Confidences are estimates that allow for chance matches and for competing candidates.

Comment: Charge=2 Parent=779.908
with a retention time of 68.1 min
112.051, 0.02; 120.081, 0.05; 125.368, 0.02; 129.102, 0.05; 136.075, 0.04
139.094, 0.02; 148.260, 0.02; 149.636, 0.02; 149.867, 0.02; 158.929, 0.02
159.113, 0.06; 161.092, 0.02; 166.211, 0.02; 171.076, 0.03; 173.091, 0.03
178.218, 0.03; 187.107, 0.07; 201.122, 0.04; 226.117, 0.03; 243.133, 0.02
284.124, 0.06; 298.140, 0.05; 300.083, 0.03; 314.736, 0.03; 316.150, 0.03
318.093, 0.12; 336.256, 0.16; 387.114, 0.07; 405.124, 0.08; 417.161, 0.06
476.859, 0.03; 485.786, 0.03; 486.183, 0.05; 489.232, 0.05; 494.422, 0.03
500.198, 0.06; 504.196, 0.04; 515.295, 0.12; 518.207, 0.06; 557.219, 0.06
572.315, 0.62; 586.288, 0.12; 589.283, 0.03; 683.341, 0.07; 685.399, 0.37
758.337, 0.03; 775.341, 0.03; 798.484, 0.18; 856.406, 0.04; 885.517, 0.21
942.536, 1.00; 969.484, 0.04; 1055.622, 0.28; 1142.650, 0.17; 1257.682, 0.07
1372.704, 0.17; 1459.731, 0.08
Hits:
  VSDDSLGSLLGPRTAA (confidence 99%)
Calculated mass: 1557.7999 Da | Explained intensity: 77% | Bonds covered: 12 of 15 | Protein's organism: Homo sapiens | Residues whose order the peaks leave open: P12-T14
Assigned peaks: 159.113 (a2), 161.092 (y2), 173.091 (int TA), 187.107 (b2), 201.122 (int SL), 284.124 (b3-H2O), 298.140 (int DSL-H2O), 300.083 (int SDD-H2O), 316.150 (int DSL), 318.093 (int SDD), 405.124 (int SDDS), 417.161 (b4), 486.183 (b5-H2O), 504.196 (b5), 515.295 (y5), 572.315 (y6), 685.399 (y7), 798.484 (y8), 856.406 (b9-H2O), 885.517 (y9), 942.536 (y10), 969.484 (b10-H2O), 1055.622 (y11), 1142.650 (y12), 1257.682 (y13), 1372.704 (y14), 1459.731 (y15)

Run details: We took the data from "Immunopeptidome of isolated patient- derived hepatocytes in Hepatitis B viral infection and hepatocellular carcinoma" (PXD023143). The sample was sourced from Homo sapiens. Recorded for this sample: extract: HLA-I bound peptides (immunoprecipitation). Enzyme: none (no digestion step). The fragmentation method was HCD, and the measurements were made on Orbitrap Fusion Lumos.